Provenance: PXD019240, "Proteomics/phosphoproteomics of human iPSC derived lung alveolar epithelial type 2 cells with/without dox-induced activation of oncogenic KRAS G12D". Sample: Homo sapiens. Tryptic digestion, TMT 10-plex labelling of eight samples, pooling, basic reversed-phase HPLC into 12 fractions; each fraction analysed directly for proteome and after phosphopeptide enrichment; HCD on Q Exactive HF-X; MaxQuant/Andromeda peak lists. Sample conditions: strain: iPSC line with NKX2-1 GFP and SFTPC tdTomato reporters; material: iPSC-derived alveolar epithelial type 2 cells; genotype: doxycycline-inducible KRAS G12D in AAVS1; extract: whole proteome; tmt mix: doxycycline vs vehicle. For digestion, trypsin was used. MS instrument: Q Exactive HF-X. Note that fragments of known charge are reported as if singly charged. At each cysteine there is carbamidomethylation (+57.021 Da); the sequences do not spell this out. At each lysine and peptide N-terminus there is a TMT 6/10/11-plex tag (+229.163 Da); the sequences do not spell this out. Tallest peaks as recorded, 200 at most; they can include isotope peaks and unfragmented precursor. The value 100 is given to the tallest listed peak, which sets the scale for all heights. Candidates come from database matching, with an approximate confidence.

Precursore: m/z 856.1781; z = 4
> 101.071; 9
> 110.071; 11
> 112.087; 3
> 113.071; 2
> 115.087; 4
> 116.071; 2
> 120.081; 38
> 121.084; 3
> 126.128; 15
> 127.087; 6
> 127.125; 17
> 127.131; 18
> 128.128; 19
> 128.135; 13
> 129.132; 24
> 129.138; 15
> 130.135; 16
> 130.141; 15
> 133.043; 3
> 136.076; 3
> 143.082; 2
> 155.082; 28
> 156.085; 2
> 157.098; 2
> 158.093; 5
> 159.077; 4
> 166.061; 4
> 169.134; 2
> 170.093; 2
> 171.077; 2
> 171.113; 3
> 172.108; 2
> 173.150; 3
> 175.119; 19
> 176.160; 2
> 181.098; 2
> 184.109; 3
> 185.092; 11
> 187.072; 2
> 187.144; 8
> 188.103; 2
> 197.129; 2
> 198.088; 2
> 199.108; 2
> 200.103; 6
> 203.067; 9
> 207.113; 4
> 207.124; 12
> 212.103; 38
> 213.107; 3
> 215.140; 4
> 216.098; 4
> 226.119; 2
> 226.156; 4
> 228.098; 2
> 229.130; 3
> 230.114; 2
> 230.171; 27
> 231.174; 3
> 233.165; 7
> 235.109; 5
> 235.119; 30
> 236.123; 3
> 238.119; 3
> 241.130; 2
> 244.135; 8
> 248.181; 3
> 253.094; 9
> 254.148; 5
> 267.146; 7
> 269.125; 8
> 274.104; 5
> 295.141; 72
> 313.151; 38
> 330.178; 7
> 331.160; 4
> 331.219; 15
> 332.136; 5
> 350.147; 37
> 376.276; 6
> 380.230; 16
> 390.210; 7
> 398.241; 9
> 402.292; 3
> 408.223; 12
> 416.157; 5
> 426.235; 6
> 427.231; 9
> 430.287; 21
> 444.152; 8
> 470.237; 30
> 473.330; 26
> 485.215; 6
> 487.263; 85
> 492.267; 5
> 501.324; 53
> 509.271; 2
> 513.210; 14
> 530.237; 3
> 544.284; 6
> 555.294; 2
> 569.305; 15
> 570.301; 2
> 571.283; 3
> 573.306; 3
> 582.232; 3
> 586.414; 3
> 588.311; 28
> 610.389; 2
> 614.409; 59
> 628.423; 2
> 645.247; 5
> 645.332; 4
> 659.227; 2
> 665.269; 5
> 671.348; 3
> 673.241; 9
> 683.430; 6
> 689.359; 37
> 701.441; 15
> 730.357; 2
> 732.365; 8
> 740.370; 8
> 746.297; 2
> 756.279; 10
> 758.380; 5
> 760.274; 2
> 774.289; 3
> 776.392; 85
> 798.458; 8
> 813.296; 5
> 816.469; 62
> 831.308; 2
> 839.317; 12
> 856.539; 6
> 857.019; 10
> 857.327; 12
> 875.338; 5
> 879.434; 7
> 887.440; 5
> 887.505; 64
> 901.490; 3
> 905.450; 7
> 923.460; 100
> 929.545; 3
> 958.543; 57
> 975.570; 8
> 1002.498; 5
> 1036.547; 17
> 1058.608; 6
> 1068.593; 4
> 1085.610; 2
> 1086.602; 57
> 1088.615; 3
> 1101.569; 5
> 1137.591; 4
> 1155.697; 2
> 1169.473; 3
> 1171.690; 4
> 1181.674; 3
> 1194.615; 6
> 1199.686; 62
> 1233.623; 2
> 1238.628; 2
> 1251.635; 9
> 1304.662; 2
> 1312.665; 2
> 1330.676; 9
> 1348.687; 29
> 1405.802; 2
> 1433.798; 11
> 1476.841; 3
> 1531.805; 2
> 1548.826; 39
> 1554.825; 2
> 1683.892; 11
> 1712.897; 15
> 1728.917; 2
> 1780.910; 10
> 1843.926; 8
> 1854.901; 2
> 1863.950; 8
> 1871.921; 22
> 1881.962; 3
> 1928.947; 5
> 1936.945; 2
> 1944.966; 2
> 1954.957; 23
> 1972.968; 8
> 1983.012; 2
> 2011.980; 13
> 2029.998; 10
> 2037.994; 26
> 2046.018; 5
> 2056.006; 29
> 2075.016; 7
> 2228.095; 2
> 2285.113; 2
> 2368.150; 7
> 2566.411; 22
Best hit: TVAISDAAQLPHDYCTTPGGTLFSTTPGGTR - 99%
PTMs: only the fixed ones; Elemental formula: C145[13C]4H234N39[15N]O50S; Theoretical neutral mass: 3420.6823 Da; Precursor error: +0.3 ppm; Intensity explained: 76%; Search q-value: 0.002; Protein match: Eukaryotic translation initiation factor 4E-binding protein 2 (EIF4EBP2, Q13542); Protein positions: 21-51; Species: Homo sapiens; Stretches of unproven order: P11-H12, Y14-C15, G28-T30
Marked peaks: 175.119 [y1]; 390.210 [y4]; 487.263 [y5]; 244.135 [y5++]; 588.311 [y6]; 689.359 [y7]; 776.392 [y8]; 923.460 [y9]; 1036.547 [y10]; 1137.591 [y11]; 569.305 [y11++]; 1194.615 [y12]; 1251.635 [y13]; 1348.687 [y14]; 331.219 [b1]; 430.287 [b2]; 501.324 [b3]; 614.409 [b4]; 701.441 [b5]; 816.469 [b6]; 887.505 [b7]; 958.543 [b8]; 1086.602 [b9]; 1199.686 [b10]; 1433.798 [b12]; 1548.826 [b13]; 1871.921 [b15]; 1972.968 [b16]; 2228.095 [b19]; 2285.113 [b20]; 158.093 [y1-NH3]; 470.237 [y5-NH3]; 570.301 [y6-H2O]; 571.283 [y6-NH3]; 671.348 [y7-H2O]; 758.380 [y8-H2O]; 905.450 [y9-H2O]; 1233.623 [y13-H2O]; 1330.676 [y14-H2O]; 683.430 [b5-H2O]; 798.458 [b6-H2O]; 1068.593 [b9-H2O]; 1181.674 [b10-H2O]; 1531.805 [b13-NH3]; 1854.901 [b15-NH3]; 1954.957 [b16-H2O]; 2056.006 [b17-H2O]; 2368.150 [b21-H2O]; 402.292 [a2]; 473.330 [a3]; 586.414 [a4]; 1058.608 [a9]; 1171.690 [a10]; 1405.802 [a12]; 1843.926 [a15]; 1944.966 [a16]; 115.087 [internal AA-CO]; 127.087 [internal PG-CO]; 143.082 [internal AA]; 155.082 [internal PG]; 159.077 [internal GT]; 171.113 [internal VA]; 172.108 [internal AQ-CO]; 181.098 [internal TP-H2O]; 187.072 [internal DA]; 187.144 [internal TL-CO]; 197.129 [internal TL-H2O]; 198.088 [internal GGT-H2O]; 199.108 [internal TP]; 200.103 [internal AQ]; 203.067 [internal SD]; 207.113 [internal FS-CO]; 207.124 [internal PH-CO]; 212.103 [internal PGG]; 215.140 [internal TL]; 216.098 [internal GGT]; 235.109 [internal FS]; 235.119 [internal PH]; 253.094 [internal HD]; 274.104 [internal SDA]; 313.151 [internal TPGG]; 350.147 [internal PHD]; 416.157 [internal HDY]; 426.235 [internal PGGTL]; 513.210 [internal PHDY]; 573.306 [internal PGGTLF]; 673.241 [internal PHDYC]; 774.289 [internal PHDYCT]; 101.071 [immonium Q]; 110.071 [immonium H]; 112.087 [immonium R-NH3]; 120.081 [immonium F]; 133.043 [immonium C(cam)]; 136.076 [immonium Y]; 230.171 [cleaved tag]; 126.128 [reporter ion]; 127.125 [reporter ion]; 127.131 [reporter ion]; 128.128 [reporter ion]; 128.135 [reporter ion]; 129.132 [reporter ion]; 129.138 [reporter ion]; 130.135 [reporter ion]; 130.141 [reporter ion]; 121.084 [immonium F M+1]; 156.085 [internal PG M+1]; 213.107 [internal PGG M+1]; 231.174 [cleaved tag M+1]; 236.123 [internal PH M+1]